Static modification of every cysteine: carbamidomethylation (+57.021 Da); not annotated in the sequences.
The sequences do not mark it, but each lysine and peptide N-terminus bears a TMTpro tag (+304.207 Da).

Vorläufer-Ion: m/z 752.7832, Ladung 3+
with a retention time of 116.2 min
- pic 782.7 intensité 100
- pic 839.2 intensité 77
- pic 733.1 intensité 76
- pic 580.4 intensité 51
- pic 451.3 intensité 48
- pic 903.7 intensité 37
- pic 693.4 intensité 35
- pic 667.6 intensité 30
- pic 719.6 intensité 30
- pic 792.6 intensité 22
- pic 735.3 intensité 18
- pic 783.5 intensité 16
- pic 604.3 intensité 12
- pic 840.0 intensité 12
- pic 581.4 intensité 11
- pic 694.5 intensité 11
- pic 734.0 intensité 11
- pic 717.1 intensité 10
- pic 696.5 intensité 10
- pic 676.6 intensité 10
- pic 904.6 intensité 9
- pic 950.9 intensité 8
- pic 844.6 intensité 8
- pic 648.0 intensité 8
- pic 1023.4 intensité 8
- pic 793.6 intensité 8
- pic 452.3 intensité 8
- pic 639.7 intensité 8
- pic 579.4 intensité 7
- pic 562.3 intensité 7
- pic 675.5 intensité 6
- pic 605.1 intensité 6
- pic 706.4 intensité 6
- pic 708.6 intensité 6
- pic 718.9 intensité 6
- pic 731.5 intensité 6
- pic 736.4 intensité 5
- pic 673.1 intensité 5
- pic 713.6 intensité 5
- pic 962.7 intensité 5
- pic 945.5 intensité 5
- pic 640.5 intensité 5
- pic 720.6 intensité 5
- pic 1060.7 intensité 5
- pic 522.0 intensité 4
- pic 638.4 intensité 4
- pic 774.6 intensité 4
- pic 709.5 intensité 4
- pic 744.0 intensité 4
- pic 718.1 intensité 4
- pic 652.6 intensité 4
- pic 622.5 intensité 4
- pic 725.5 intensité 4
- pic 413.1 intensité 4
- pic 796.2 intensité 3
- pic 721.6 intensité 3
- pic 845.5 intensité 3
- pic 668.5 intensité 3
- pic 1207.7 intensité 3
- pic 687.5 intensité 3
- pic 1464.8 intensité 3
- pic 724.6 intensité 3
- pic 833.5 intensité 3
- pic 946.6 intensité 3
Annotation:
- y(1) +K, 451.3
- y(2) +E, 580.4
- y(3) +L, 693.4
- y(4) +V, 792.6
- y(6) +GI, 962.7
- b(4), 731.5
- b(5) +I, 844.6
- b(7) +TD, 1060.7
- b(8) +F, 1207.7
- b(8)^2+, 604.3
- b(9)^2+ +S, 648.0
- b(10)^2+ +G, 676.6
- b(11) +I, 1464.8
- b(11)^2+, 733.1
- b(12)^2+ +V, 782.7
- b(13)^2+ +L, 839.2
- b(14)^2+ +E, 903.7
- y(2)-H2O, 562.3
- y(3)-H2O, 675.5
- y(4)-H2O, 774.6
- b(10)-H2O^2+, 667.6
- y(1) 13C, 452.3
- y(2) 13C, 581.4
- y(3) 13C, 694.5
- y(4) 13C, 793.6
- b(5) 13C, 845.5
Proposed peptide: ALEIITDFSGIVLEK (prob. 99%)
Mods: only the fixed ones
Formula: C92[13C]14H176N18[15N]4O30
Calculated monoisotopic mass: 2255.3274 Da
Error: +0.2 ppm
Share of listed intensity explained: 70%
Species: Homo sapiens

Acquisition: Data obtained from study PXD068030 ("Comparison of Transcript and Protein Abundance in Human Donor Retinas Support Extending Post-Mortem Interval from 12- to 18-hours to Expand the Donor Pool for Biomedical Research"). Source organism: Homo sapiens. Proteolysis was carried out with trypsin. Mass spectrometer Orbitrap Eclipse, fragmentation CID. Low-resolution MS/MS; allow 0.5 m/z on fragment masses.